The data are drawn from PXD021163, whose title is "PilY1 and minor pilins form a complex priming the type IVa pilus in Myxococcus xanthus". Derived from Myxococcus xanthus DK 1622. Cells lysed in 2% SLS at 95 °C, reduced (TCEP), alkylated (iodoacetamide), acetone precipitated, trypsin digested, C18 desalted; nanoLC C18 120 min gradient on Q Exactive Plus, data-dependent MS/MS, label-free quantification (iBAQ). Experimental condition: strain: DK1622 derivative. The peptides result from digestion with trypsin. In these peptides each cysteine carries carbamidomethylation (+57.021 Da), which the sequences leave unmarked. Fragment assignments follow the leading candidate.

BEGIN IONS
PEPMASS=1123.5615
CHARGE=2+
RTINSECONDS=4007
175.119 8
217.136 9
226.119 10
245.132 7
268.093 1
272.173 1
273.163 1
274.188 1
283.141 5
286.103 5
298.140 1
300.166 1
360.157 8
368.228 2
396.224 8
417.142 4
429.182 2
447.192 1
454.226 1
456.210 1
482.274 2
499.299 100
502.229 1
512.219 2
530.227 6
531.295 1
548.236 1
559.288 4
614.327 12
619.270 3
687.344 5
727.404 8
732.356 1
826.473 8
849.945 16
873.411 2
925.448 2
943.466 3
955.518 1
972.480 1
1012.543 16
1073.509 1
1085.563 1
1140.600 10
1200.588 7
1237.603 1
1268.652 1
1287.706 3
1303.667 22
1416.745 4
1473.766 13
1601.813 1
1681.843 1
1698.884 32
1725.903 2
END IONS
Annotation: 175.119 y1; 274.188 y2; 499.299 y4; 614.327 y5; 727.404 y6; 826.473 y7; 955.518 y8; 1012.543 y9; 1140.600 y10; 1303.667 y11; 1416.745 y12; 1473.766 y13; 1601.813 y14; 1698.884 y15; 849.945 y15 2+; 245.132 b2; 360.157 b3; 447.192 b4; 548.236 b5; 943.466 b9; 482.274 y4-NH3; 1681.843 y15-NH3; 429.182 b4-H2O; 530.227 b5-H2O; 925.448 b9-H2O; 217.136 a2; 226.119 int. PQ; 283.141 int. PQG; 396.224 int. PQGL; 454.226 int. IDPQ; 559.288 int. PQGLY; 687.344 int. PQGLYQ
Possible identities:
1) MIDSTPQGLYQGEVIDPQVR (0.99)
Chemical formula: C97H156N26O33S
Monoisotopic mass: 2245.1049 Da
Error: +1.6 ppm
Cleavages seen: 17 of 19
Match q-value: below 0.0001
Protein: Phosphoribosyltransferase domain-containing protein (MXAN_5071, Q1D298)
Observed mass: 2245.108 Da
Residues whose order the peaks leave open: M1-I2, P17-Q18